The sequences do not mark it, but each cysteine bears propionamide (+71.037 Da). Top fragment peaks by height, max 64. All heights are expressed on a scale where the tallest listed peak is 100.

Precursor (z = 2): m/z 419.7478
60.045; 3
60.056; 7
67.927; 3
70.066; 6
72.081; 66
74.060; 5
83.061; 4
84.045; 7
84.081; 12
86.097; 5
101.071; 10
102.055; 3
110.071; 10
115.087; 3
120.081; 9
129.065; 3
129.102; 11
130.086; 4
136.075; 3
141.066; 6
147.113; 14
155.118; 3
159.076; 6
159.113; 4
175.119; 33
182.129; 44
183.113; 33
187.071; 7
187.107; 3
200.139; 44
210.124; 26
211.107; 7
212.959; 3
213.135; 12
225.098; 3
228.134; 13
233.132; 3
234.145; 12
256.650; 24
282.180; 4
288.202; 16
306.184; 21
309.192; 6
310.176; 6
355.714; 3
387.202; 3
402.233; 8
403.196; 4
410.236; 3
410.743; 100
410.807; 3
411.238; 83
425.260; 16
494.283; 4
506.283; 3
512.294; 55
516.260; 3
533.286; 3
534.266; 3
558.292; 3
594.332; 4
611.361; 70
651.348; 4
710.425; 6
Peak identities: 410.74 is precursor-H2O(2+) | 411.24 is precursor-NH3(2+) | 611.36 is y5 | 72.08 is imm V | 512.29 is y4 | 200.14 is a2 | 175.12 is y1 | 210.12 is b2-H2O | 256.65 is y4(2+) | 306.18 is y5(2+) | 288.20 is y2 | 425.26 is y3 | 228.13 is b2 | 101.07 is a1 | 110.07 is imm H | 211.11 is b2-NH3 | 84.05 is imm Q-NH3 | 309.19 is b3-H2O | 710.43 is y6 | 310.18 is b3-NH3 | 86.10 is imm L/I | 594.33 is y5-NH3 | 494.28 is y4-H2O | 159.11 is int. VS-CO | 187.11 is int. VS | 60.05 is imm S | 355.71 is y6(2+) | 225.10 is int. SH | 534.27 is b5-NH3 | 533.29 is b5-H2O
Candidate: QVVSHLR
Confidence in the match: 99%
Next best: nothing close
PTMs: none
Precursor mass error: -1.2 ppm
Cleavages seen: 6 of 6
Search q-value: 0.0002
Neutral mass: 837.481 Da
Order not shown by the fragments: none

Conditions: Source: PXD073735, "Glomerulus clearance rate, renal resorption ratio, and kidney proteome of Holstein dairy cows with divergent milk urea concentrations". In terms of species, the sample is from Bos taurus. The study asks why Holstein dairy cows with high milk urea concentrations have lower renal clearance of urea, uric acid and creatinine. It compares renal clearance and the kidney cortex and medulla proteome of 9 high-milk-urea cows with 9 low-milk-urea cows kept on the same diet. Sample conditions: strain: German Holstein; material: kidney cortex and medulla; medium: total mixed ration, 15% crude protein. Proteins were cut into peptides with trypsin. Measurements were performed with Q Exactive HF as the instrument.